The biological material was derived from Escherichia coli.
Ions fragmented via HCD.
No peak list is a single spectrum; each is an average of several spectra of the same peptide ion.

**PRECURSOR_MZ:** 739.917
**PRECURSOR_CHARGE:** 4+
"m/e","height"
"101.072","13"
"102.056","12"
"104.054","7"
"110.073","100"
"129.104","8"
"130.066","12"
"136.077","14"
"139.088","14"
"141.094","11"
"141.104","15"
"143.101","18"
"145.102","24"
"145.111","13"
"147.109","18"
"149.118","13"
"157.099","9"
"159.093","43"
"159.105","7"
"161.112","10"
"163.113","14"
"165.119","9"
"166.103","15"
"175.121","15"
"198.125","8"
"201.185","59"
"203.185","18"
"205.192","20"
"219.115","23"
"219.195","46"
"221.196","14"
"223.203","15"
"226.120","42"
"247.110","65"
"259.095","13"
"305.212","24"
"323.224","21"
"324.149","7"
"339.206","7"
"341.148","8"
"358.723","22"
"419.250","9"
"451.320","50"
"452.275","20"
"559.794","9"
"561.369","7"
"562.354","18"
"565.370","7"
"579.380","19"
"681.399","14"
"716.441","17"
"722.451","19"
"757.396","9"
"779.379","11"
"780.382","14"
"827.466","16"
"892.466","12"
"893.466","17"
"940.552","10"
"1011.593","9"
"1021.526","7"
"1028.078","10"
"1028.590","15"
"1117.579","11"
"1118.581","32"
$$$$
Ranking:
1. [iTRAQ8plex]-FLDFLAK[iTRAQ8plex]PENAAEWHQK[iTRAQ8plex]: 99%
Mods: an iTRAQ 8-plex tag on the N-terminus, an iTRAQ 8-plex tag on K7 and an iTRAQ 8-plex tag on K17 | Chemical formula: C117[13C]21H210N33[15N]3O35 | Explained intensity: 36% | Backbone bonds with an ion: 9 of 16 | Protein: sn-glycerol-3-phosphate-binding periplasmic protein UgpB (ugpB, P0AG80) | Position in protein: 327-343 | Stretches of unproven order: F1-L2, D3-F4, P8-E13
Fragment assignments: immonium H at 110.073, y1 at 451.320, immonium W at 159.093, cleaved tag at 305.212, y3++ at 358.723, b7++ at 722.451, y2 at 579.380, y2-NH3 at 562.354, y3 at 716.441, b4 at 827.466, b13++ 13C at 1028.590, immonium Q at 101.072, immonium E at 102.056, b5 at 940.552, b13++ at 1028.078, b6 at 1011.593, y10++ at 757.396, int PEN at 341.148, b2 at 565.370, y2-H2O at 561.369